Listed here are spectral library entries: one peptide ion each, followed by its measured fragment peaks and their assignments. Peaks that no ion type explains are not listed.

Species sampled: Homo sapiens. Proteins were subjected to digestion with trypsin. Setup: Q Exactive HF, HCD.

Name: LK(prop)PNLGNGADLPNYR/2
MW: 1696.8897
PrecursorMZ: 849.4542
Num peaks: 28
136.0771 4 imm Y
175.1192 17 y1
184.1102 4 int PN-CO
212.1036 38 int PN
244.0921 4 int GAD
281.1866 9 b2-NH3
282.1832 4 int K(prop)P
298.2135 32 b2
325.1895 14 int PNL
338.1843 4 y2
452.2267 3 y3
532.2529 4 y4-NH3
549.2786 32 y4
662.3646 45 y5
691.8381 3 y13-H2O^2
692.3362 8 y13-NH3^2
700.8530 32 y13^2
777.3868 13 y6
905.4480 15 y8
1002.4768 4 y9-NH3
1019.4990 11 y9
1059.4926 5 y10-NH3
1076.5151 36 y10
1189.5912 14 y11
1303.6348 8 y12
1382.6926 3 y13-H2O
1383.6616 9 y13-NH3
1400.6986 100 y13
Chance of being right: 90%